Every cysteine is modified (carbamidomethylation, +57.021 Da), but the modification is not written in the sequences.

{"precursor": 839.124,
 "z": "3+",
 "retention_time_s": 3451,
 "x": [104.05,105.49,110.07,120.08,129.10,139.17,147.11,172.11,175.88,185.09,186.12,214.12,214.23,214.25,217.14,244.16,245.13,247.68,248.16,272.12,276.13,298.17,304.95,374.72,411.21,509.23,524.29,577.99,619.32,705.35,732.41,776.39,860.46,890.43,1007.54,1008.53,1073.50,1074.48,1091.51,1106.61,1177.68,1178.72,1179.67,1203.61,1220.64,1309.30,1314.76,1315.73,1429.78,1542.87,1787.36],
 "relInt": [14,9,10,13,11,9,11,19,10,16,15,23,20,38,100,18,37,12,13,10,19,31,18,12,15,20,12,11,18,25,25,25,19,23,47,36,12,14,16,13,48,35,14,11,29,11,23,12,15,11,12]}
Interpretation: MLTTLAAEAALDHPLLVERPEPK
Match probability: 90%
Runners-up: n/a
Modified residues: none
Share of listed intensity explained: 25%
Bond coverage: 6 of 22
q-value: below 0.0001
Protein's organism: Mycobacterium tuberculosis
Annotated peaks: 104.05 is Imm-M; 110.07 is Imm-H; 129.10 is y1-H2O; 147.11 is y1; 217.14 is a2; 244.16 is y2; 245.13 is b2; 272.12 is int(AAE); 1314.76 is y11; 1429.78 is y12; 1542.87 is y13

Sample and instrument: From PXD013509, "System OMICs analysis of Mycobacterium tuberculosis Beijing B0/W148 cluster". The sample was sourced from Mycobacterium tuberculosis. Cells grown statically in Middlebrook 7H9 with OADC, bead-beating lysis, SDS/DTT, 1D SDS-PAGE, in-gel trypsin digestion (fractionated or total load), C18 cleanup; nano-LC C18 with Q Exactive HF, data-dependent top-25 HCD. Experimental condition: material: cells; medium: Middlebrook 7H9 with OADC; extract: whole-cell lysate, in-gel trypsin digest. The proteins underwent trypsin digestion.